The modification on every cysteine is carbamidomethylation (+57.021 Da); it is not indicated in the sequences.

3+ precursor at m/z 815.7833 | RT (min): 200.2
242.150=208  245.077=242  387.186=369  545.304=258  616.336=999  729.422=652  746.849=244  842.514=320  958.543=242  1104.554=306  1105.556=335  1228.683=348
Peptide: IQVEHPVTEAITGLDLIAEQIR (confidence 90%)
Mods: none; Formula: C108H181N29O35; Calculated monoisotopic mass: 2444.3275 Da; Error: +0.2 ppm; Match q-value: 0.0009; Precursor neutral mass: 2444.328 Da; Residues the ladder does not order: I1-Q2, V3-A10, T12-D15, E19-R22
Labelled peaks: y4 (545.304), y5 (616.336), y6 (729.422), y7 (842.514), y11 (1228.683), b2 (242.150), b10 (1104.554), int(TGLD) (387.186), b10 isotope (1105.556)

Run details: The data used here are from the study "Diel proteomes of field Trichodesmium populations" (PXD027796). Experimental condition: organism: Trichodesmium; material: colonies of mixed morphology; setting: open ocean surface, subtropical Atlantic; extract: SDS protein extract, tryptic digest. Protease for the digest: trypsin. Analysis was carried out on Q Exactive HF.